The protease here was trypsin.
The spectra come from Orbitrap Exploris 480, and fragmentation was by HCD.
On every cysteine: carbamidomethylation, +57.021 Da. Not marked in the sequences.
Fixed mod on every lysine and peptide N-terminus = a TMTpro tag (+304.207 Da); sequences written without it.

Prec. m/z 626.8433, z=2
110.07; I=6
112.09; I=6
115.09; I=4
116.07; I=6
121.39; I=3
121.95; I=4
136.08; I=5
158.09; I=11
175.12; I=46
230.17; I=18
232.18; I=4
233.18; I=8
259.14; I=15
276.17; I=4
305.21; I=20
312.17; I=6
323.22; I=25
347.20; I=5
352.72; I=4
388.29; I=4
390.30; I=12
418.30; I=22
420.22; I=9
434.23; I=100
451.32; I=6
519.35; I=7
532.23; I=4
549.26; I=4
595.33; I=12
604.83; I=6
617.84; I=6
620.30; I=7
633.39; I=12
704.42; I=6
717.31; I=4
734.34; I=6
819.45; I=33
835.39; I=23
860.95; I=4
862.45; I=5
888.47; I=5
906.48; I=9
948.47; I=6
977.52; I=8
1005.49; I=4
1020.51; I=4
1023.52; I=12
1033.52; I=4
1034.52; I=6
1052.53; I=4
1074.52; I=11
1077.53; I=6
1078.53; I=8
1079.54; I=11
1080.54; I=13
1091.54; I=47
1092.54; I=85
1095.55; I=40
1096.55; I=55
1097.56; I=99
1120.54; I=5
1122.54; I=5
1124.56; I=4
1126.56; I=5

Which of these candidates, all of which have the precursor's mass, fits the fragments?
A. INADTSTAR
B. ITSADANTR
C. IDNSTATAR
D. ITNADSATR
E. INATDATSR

Answer: D (ITNADSATR).

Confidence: 99%
Ions assigned: immonium R-NH3 112.09, y(1)-NH3 158.09, y(1) 175.12, y(2)-NH3 259.14, y(2) 276.17, tag ion 305.21, y(3) 347.20, a(1) 390.30, b(1) 418.30, y(4) 434.23, b(2) 519.35, y(5)-NH3 532.23, y(5) 549.26, parent-H2O²⁺ 617.84, y(6) 620.30, b(3) 633.39, b(4) 704.42, y(7)-NH3 717.31, y(7) 734.34, b(5) 819.45, y(8) 835.39, b(6)-H2O 888.47, b(6) 906.48, b(7) 977.52